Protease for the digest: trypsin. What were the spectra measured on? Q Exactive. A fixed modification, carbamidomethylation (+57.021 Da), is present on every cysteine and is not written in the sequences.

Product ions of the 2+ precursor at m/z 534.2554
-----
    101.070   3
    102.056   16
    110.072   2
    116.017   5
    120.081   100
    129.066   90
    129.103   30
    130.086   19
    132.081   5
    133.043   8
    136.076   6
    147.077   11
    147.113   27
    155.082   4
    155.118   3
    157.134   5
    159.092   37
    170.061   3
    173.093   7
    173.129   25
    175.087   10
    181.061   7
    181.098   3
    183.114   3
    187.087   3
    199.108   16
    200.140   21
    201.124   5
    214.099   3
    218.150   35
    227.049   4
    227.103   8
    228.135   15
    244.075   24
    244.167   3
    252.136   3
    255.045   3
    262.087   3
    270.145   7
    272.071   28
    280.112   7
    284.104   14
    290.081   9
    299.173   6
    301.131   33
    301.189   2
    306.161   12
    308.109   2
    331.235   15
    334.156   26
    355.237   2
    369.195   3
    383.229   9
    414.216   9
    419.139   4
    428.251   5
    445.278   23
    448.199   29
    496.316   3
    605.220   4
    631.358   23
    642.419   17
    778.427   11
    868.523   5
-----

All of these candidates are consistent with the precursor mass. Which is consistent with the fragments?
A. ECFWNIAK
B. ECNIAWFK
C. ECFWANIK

A. A count of matched b and y ions gives 7 for A, 3 for B and 5 for C.

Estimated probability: 99%
Fragment annotation:
ion	m/z
y1	147.113
y2	218.150
y3	331.235
y4	445.278
y5	631.358
y6	778.427
b2	290.081
y1-H2O	129.103
y1-NH3	130.086
y2-H2O	200.140
y2-NH3	201.124
y4-NH3	428.251
b2-H2O	272.071
b3-H2O	419.139
b4-H2O	605.220
a1	102.056
a2	262.087
NI internal	228.135
CF-CO internal	280.112
NIA internal	299.173
WN internal	301.131
FW-CO internal	306.161
CF internal	308.109
FW internal	334.156
WNI internal	414.216
FWN internal	448.199
imm. F	120.081
imm. C(cam)	133.043
imm. W	159.092